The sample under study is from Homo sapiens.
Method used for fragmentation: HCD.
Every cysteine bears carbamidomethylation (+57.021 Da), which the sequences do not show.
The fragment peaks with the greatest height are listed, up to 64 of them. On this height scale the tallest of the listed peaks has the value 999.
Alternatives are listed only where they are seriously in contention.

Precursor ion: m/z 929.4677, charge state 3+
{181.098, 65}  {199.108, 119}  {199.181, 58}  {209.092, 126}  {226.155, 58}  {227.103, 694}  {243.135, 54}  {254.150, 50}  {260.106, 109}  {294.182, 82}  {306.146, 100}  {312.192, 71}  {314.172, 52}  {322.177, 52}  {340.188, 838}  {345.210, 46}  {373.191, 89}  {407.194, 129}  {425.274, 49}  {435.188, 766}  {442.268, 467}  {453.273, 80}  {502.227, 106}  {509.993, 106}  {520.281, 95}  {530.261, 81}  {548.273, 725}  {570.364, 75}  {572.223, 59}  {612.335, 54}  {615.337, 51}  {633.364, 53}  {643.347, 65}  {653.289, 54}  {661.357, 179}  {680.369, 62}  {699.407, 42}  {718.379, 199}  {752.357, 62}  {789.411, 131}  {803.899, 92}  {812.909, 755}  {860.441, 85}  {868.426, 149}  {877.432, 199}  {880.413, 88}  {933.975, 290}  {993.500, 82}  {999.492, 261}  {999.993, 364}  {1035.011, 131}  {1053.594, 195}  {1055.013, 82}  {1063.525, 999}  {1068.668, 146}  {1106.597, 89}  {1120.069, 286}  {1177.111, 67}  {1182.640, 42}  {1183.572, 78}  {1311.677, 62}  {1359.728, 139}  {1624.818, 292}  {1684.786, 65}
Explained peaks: y3 +PTK = 345.21 | y4 +P = 442.27 | y5 +K = 570.36 | y6 +E = 699.41 | y9 +PKE = 1053.59 | y10 +E = 1182.64 | y11 +E = 1311.68 | y14 +PTD = 1624.82 | y14++ = 812.91 | y15++ +E = 877.43 | y16++ +L = 933.98 | y17++ +M = 999.49 | y18++ +A = 1035.01 | y19++ +G = 1063.53 | y20++ +I = 1120.07 | b2 +(pyro)-QP = 209.09 | b3 +P = 306.15 | b4 +E = 435.19 | b5 +L = 548.27 | b6 +I = 661.36 | b7 +G = 718.38 | b8 +A = 789.41 | y14-H2O++ = 803.90 | y15-H2O++ = 868.43 | y19-NH3++ = 1055.01 | b5-H2O = 530.26 | b6-H2O = 643.35 | a2 = 181.10 | a4 = 407.19 | a5 = 520.28 | a6 = 633.36 | int PT = 199.11 | int PK = 226.16 | int PE = 227.10 | int EL = 243.14 | int GAM = 260.11 | int PEL-H2O = 322.18 | int PEL = 340.19 | int IGAM = 373.19 | int PELI = 453.27 | int PTDEE = 572.22 | int PKEEK = 612.34 | y17++ iso1 = 999.99
Peptide call: (pyro)-QPPELIGAMLEPTDEEPKEEKPPTK, probability 0.99
Formula: C123H196N28O43S
Calculated monoisotopic mass: 2785.3732 Da
Precursor error: +2.9 ppm
Protein: X antigen family member 2 (XAGE2, Q96GT9)
Neutral mass: 2785.381 Da
Residues the ladder does not order: Q1-P2, P12-D14, P17-E19, P23-K25